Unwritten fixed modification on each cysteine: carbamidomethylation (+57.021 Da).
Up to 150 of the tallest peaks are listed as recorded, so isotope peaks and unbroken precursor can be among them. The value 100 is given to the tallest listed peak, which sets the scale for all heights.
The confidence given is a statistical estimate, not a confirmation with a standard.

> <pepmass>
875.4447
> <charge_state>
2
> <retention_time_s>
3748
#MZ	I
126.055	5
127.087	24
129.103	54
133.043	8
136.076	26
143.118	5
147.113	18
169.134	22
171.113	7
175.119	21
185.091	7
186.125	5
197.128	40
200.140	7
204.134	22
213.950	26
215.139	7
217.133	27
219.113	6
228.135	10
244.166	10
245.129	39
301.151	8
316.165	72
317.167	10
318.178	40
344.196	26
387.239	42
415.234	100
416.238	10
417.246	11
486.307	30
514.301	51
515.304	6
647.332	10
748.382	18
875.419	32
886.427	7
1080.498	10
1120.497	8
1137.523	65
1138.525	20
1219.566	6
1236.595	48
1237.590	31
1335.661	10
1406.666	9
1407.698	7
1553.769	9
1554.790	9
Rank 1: VPFAVVGSNMTTEVNGK
Confidence in the match: 99%
Alternatives: none
Molecular formula: C76H124N20O25S; Monoisotopic mass: 1748.8767 Da; Bond coverage: 12 of 16; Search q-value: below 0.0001; From protein: Septin-7 (DPMN_193082, A0A9D3Y618); Position in protein: 306-322; Species: Dreissena polymorpha
Explained peaks: 129.103 -> y1-H2O, 143.118 -> int(AV-CO), 147.113 -> y1, 169.134 -> a2, 171.113 -> int(AV), 186.125 -> y2-H2O, 197.128 -> b2, 204.134 -> y2, 217.133 -> int(PF-CO), 219.113 -> int(FA), 245.129 -> int(PF), 301.151 -> y3-NH3, 316.165 -> int(PFA), 317.167 -> int(PFA) iso1, 318.178 -> y3, 344.196 -> b3, 387.239 -> a4, 415.234 -> b4, 416.238 -> b4 iso1, 417.246 -> y4, 486.307 -> a5, 514.301 -> b5, 515.304 -> b5 iso1, 647.332 -> y6, 748.382 -> y7, 1080.498 -> y10, 1120.497 -> y11-NH3, 1137.523 -> y11, 1138.525 -> y11 iso1, 1219.566 -> y12-NH3, 1236.595 -> y12, 1237.590 -> y12 iso1, 1335.661 -> y13, 1553.769 -> y15

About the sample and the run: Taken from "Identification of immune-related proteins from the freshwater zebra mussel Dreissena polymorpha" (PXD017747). The sample is from Dreissena polymorpha. The digestion used trypsin. What were the spectra measured on? Q Exactive HF.